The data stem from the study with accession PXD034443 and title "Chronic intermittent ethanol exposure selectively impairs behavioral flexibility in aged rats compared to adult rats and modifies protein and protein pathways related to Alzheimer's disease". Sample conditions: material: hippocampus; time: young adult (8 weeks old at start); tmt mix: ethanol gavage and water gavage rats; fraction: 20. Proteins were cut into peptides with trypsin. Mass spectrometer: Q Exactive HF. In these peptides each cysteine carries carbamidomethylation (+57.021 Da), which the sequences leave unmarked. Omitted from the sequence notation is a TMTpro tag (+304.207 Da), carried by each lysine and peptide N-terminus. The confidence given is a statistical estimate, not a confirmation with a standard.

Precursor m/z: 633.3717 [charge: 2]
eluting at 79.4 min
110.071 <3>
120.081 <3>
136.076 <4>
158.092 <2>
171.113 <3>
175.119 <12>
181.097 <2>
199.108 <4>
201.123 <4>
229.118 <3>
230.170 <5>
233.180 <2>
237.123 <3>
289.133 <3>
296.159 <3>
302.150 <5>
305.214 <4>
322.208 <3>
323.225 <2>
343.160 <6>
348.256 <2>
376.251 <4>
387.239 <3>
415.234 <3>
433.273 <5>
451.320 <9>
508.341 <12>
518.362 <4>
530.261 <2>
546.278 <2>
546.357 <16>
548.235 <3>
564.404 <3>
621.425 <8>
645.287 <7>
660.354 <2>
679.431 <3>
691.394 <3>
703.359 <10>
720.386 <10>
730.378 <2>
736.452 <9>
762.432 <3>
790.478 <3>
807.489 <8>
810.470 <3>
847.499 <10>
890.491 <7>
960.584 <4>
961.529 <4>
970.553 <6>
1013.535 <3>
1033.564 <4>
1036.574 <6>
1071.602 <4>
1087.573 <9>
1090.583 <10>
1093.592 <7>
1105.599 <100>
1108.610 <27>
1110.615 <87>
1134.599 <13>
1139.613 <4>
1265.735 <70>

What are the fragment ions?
{"y1": 175.119, "y6": 720.386, "y8": 890.491, "b1": 376.251, "b2": 433.273, "b3": 546.357, "b5": 790.478, "b6": 847.499, "b7": 960.584, "y1-NH3": 158.092, "y2-NH3": 289.133, "y6-NH3": 703.359, "a1": 348.256, "a3": 518.362, "parent": 1265.735, "F immonium": 120.081, "tag ion": 305.214}

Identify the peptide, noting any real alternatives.
AGLPFGLMR
Match confidence: 0.99